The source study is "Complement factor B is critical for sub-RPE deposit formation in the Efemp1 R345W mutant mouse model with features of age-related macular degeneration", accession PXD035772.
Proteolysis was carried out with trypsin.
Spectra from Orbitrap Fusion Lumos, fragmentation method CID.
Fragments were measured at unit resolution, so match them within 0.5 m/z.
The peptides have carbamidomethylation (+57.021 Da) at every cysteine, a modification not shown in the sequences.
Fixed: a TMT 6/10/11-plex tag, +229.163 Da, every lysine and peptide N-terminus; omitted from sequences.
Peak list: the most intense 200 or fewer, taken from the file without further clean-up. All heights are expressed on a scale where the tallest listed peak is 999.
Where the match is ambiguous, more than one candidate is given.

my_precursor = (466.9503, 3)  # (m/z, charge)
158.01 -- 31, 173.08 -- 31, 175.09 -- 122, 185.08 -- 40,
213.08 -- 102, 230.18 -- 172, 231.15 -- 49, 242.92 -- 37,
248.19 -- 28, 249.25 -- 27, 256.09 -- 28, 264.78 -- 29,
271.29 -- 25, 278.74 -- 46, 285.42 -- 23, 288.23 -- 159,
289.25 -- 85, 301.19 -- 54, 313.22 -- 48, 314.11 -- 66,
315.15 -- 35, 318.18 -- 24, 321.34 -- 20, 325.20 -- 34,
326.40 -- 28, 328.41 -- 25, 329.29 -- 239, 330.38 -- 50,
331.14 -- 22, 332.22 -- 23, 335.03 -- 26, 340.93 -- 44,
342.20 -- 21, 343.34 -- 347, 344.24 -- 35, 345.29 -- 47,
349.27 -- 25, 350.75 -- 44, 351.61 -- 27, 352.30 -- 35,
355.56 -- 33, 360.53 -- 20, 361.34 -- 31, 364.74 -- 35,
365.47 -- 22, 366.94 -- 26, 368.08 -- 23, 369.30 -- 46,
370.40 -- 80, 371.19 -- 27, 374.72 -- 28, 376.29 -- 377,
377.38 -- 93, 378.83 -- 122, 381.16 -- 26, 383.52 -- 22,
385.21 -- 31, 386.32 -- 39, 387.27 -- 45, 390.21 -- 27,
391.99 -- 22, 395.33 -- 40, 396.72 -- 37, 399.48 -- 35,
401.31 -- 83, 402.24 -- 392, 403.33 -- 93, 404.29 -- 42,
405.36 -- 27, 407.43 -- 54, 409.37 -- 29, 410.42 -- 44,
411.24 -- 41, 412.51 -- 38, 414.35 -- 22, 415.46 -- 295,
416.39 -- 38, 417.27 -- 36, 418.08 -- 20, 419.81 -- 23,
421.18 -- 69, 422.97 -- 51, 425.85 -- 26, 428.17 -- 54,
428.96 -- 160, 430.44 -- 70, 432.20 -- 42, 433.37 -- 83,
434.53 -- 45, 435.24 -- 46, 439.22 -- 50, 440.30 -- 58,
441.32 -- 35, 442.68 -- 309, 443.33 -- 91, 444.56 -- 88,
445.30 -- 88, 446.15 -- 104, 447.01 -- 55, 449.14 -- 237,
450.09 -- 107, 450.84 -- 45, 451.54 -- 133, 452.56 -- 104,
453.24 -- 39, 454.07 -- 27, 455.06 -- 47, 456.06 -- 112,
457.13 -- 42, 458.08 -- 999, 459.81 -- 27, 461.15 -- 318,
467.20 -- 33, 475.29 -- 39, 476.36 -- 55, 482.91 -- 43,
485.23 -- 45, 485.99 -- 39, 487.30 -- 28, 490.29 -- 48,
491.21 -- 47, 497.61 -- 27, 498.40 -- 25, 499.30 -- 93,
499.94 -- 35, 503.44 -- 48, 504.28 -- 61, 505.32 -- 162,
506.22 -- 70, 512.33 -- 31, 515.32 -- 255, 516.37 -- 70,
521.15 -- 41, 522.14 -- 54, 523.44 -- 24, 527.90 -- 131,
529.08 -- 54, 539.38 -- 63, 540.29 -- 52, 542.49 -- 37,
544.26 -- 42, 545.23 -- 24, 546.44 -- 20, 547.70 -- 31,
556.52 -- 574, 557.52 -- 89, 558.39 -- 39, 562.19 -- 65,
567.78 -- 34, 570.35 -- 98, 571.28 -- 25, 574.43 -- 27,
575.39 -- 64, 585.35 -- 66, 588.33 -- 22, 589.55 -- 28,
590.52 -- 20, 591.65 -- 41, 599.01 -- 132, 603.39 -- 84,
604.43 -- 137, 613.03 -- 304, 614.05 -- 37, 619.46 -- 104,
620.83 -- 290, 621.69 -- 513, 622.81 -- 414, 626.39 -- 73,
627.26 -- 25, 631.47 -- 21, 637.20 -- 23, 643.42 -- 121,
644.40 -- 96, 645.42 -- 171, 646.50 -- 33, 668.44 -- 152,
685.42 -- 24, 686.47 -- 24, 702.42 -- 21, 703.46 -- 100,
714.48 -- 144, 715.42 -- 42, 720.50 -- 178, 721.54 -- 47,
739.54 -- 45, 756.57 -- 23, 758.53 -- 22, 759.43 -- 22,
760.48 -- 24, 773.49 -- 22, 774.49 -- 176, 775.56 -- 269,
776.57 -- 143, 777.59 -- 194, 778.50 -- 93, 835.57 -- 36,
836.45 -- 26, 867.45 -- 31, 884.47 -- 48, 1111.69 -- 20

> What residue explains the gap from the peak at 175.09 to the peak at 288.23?
For a gap of 113.14, the match is leucine or isoleucine (L/I), with residue mass 113.08.

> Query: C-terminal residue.
R (arginine).

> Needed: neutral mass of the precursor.
A neutral mass of 1397.829 Da follows from (m/z − 1.00728) × 3.

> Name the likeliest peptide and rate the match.
RVAEAQLGGLR, probability 0.99

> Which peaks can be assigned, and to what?
y1+ = 175.09, y2+ = 288.23, b4++ = 343.34, y3+ = 345.29, b5++ = 378.83, b1+ = 386.32, y4+ = 402.24, y4+ isotope = 403.33, b6++ = 442.68, y9++ = 458.08, p-H2O+++ = 461.15, b7++ = 499.30, y5+ = 515.32, y5+ isotope = 516.37, b8++ = 527.90, b9++ or b3+ = 556.52, b10++ = 613.03, y6+ = 643.42, b4-NH3+ = 668.44, b4+ = 685.42, y7+ = 714.48, y7+ isotope = 715.42, b9+ = 1111.69

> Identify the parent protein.
Rootletin (Crocc, Q8CJ40), residues 1428 to 1438.

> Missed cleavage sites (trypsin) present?
The count is 1, after R1.

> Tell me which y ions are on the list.
y1, y2, y3, y4, y5, y6, y7 and y9.